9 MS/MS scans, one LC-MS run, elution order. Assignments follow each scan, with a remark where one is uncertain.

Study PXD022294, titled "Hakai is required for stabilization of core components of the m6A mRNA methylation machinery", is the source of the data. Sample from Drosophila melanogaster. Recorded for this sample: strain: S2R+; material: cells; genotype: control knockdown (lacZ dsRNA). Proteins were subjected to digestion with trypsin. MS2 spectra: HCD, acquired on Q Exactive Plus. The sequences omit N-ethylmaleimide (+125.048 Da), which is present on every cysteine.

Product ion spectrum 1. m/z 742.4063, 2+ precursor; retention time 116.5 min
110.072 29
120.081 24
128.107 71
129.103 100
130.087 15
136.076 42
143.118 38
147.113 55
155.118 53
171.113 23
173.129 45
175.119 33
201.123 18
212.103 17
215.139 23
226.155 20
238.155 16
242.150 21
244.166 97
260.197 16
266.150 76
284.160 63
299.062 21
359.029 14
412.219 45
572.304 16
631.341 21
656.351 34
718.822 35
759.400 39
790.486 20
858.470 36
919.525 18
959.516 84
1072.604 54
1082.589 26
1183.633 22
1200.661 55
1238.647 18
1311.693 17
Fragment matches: y1 +K = 147.11, y2 +P = 244.17, y7 = 790.49, y8 +E = 919.53, y9 +Y = 1082.59, y12 +GTA = 1311.69, y12^2 = 656.35, b2 +GI = 171.11, b12 = 1238.65, y1-H2O = 129.10, y1-NH3 = 130.09, y2-H2O = 226.16, a2 = 143.12, imm(Y) = 136.08
Putative IDs:
- GIGTAYEGYVKVPK picked at isotope +2 (90%)
Intensity explained: 36% | Bonds covered: 6 of 13

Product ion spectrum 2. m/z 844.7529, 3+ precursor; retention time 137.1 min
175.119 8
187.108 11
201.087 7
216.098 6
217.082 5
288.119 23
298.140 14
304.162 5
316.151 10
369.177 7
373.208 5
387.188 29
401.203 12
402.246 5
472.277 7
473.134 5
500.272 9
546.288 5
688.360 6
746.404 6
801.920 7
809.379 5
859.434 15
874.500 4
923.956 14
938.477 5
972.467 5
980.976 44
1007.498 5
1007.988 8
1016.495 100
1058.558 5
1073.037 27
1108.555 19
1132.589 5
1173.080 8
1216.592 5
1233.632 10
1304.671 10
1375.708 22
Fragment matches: y1 +R = 175.12, y2 +E = 304.16, y4 +LE = 546.29, y6 +TV = 746.40, y7 +K = 874.50, y9 +EE = 1132.59, y10 +T = 1233.63, y11 +A = 1304.67, y12 +A = 1375.71, y12^2 = 688.36, y14^2 +QV = 801.92, y15^2 +D = 859.43, y16^2 +E = 923.96, y17^2 +N = 980.98, y18^2 +A = 1016.50, y19^2 +I = 1073.04, y20^2 +A = 1108.56, y21^2 +E = 1173.08, y22^2 +S = 1216.59, b2 +VS = 187.11, b3 +E = 316.15, b4 +A = 387.19, b5 +I = 500.27, y17-NH3^2 = 972.47, y18-H2O^2 = 1007.50, y18-NH3^2 = 1007.99, b3-H2O = 298.14, b4-H2O = 369.18, a5 = 472.28, int EA = 201.09, int SE = 217.08, int SEA = 288.12, int SEAI = 401.20
Putative IDs:
- VSEAIANEDQVAATEEKTVLEER picked at isotope +1 (99%)
Intensity explained: 93% | Bonds covered: 18 of 22

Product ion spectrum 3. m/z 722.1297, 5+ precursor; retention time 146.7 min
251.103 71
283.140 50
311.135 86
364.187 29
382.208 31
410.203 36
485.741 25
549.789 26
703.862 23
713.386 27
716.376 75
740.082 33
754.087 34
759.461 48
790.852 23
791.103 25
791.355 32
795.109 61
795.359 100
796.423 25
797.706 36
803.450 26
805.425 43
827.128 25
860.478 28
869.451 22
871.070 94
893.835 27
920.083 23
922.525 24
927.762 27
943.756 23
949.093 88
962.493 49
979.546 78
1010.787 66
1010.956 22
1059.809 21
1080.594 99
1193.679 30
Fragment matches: y8^2 = 485.74, y9^2 +K = 549.79, y19^3 = 797.71, y21^3 +GY = 871.07, y22^3 +M[Oxidation] = 920.08, y23^3 +S = 949.09, y25^3 +GQ = 1010.79, y26^3 +F = 1059.81, b18^2 = 1010.96, b4-H2O = 311.14, b5-H2O = 410.20
Putative IDs:
- EAGAVFGQSM[Oxidation]GYERPNYFDQQDKHDEFGLPR picked at isotope +2 (75%)
- EAGAVFGQSM[Oxidation]GYERPN[Deamidated]YFDQQDKHDEFGLPR picked at isotope +1 (5%)
- another sequence or form (20%)

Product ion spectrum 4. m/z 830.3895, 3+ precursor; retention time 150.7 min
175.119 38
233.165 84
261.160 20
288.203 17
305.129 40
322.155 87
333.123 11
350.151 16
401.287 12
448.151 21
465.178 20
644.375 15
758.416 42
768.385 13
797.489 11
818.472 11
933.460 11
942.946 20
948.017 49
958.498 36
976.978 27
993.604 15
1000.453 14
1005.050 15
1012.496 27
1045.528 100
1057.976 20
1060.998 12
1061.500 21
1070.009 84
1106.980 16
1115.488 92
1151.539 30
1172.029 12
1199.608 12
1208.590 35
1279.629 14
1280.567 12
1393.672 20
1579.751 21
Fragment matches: y1 +R = 175.12, y2 +I = 288.20, y3 +L = 401.29, y5 +NE = 644.38, y6 +N = 758.42, y8 +EA = 958.50, y9 +S = 1045.53, y10 +Y = 1208.59, y11 +A = 1279.63, y12 +N = 1393.67, y13 +W = 1579.75, y16^2 +TGK = 933.46, y17^2 +S = 976.98, y18^2 +A = 1012.50, y19^2 +D = 1070.01, y20^2 +Y = 1151.54, b2 +WY = 350.15, b3 +D = 465.18, b11 = 1280.57, y19-H2O^2 = 1061.00, y19-NH3^2 = 1061.50, a2 = 322.16
Putative IDs:
- WYDASTGKWNAYSEANNELIR picked at isotope +1 (99%)
Intensity explained: 59% | Bonds covered: 16 of 20

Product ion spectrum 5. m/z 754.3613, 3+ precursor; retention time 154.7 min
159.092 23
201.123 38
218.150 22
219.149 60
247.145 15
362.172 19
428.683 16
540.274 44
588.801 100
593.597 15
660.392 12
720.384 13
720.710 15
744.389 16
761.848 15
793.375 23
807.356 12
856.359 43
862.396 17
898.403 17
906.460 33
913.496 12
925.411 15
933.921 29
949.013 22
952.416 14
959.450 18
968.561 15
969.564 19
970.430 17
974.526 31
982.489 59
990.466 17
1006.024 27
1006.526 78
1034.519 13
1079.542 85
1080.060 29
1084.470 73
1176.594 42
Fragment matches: y2 +AK = 218.15, y8 = 982.49, y9 +P = 1079.54, y9^2 = 540.27, y10 +P = 1176.59, y10^2 = 588.80, b9 = 970.43, b10 +N = 1084.47, y15-NH3^2 = 862.40, b9-H2O = 952.42, a2 = 201.12
Putative IDs:
- DLPGHAESYNPPPEYLFDAK picked at isotope +1 (90%)
Intensity explained: 43% | Bonds covered: 5 of 19

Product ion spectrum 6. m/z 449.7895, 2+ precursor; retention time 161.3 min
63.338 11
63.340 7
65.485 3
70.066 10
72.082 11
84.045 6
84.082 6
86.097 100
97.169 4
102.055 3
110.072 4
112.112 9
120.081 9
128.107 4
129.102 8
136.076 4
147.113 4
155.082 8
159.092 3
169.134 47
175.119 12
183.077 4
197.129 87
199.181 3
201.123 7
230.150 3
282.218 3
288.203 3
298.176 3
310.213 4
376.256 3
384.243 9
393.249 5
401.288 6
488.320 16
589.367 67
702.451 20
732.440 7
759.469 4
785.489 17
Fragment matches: y1 +R = 175.12, y2 +I = 288.20, y3 +L = 401.29, y4 +S = 488.32, y5 +T = 589.37, y6 +I = 702.45, y7 +G = 759.47, b2 +[Delta:H(2)C(2)]-LG = 197.13, b3 +I = 310.21, b4-H2O = 393.25, a1 = 112.11, a2 = 169.13, a3 = 282.22, int SL = 201.12, imm(L/I) = 86.10
Putative IDs:
- [Delta:H(2)C(2)]-LGITSLIR (70%)
- another sequence or form (30%)

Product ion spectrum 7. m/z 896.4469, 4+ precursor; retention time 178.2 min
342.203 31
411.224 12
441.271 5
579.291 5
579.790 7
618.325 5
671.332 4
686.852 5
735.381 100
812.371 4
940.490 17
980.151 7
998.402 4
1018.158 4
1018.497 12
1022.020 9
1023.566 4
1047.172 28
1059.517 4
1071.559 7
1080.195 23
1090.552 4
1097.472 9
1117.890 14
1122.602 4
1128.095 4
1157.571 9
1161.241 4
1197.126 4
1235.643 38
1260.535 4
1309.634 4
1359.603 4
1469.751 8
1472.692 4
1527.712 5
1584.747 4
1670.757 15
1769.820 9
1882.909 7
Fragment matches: y8 = 1023.57, y10 +PD = 1235.64, y10^2 = 618.33, y11^2 +H = 686.85, y12 +P = 1469.75, y12^2 = 735.38, y16^2 = 940.49, y17^2 +Y = 1022.02, y18^2 +V = 1071.56, y19^2 +I = 1128.10, y26^3 = 1018.16, y27^3 +S = 1047.17, y28^3 +V = 1080.20, y29^3 +I = 1117.89, b3 +VEI = 342.20, b4 +V = 441.27, int PVVD = 411.22, y26^3 M+1 = 1018.50
Putative IDs:
- VEIVSDEEDATHIVYPVVDPHPDEYARPIFK picked at isotope +3 (90%)
Intensity explained: 72% | Bonds covered: 12 of 30

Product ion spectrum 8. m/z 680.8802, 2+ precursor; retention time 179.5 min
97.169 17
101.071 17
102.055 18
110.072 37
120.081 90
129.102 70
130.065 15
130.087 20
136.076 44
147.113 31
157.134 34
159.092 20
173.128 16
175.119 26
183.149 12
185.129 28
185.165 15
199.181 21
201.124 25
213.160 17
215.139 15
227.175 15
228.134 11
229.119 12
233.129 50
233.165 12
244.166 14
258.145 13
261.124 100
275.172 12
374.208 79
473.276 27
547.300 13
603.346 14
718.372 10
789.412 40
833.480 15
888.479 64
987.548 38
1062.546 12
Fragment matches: y1 +K = 147.11, y2 +Q = 275.17, y5 +SLQ = 603.35, y6 +D = 718.37, y7 +A = 789.41, y8 +V = 888.48, y9 +V = 987.55, b2 +[Acetyl]-AF = 261.12, b3 +L = 374.21, b4 +V = 473.28, y1-H2O = 129.10, y1-NH3 = 130.09, y2-NH3 = 258.15, a2 = 233.13, int SL-CO = 173.13, int LV-CO = 185.17, int SL = 201.12, int LV = 213.16, imm(Q) = 101.07, imm(F) = 120.08
Putative IDs:
- [Acetyl]-AFLVVADSLQQK (85%)
- another sequence or form (15%)
Intensity explained: 66% | Bonds covered: 8 of 11

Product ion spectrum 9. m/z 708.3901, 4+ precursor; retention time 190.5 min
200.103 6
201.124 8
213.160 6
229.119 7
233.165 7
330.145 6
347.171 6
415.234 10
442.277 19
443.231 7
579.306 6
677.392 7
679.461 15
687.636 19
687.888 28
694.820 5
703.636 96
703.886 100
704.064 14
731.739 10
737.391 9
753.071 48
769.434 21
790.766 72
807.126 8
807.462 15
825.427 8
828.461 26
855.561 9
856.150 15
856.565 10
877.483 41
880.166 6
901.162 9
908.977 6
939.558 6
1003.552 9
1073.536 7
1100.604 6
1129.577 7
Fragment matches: y4 = 442.28, y19^3 = 704.06, y20^3 +M[Oxidation] = 753.07, y21^3 +I = 790.77, y22^3 +I = 828.46, y23^3 +F = 877.48, y24^3 +A = 901.16, b2 +QA = 200.10, b3 +F = 347.17, y18-NH3^2 = 1003.55, b3-NH3 = 330.15, b4-NH3 = 443.23, b20-NH3^2 = 1129.58, prec-H2O^4 = 703.64, prec-NH3^4 = 703.89, int IV = 213.16
Putative IDs:
- QAFIIM[Oxidation]STDREALERDGIVLLPVAR picked at isotope +1 (55%)
- another sequence or form (45%)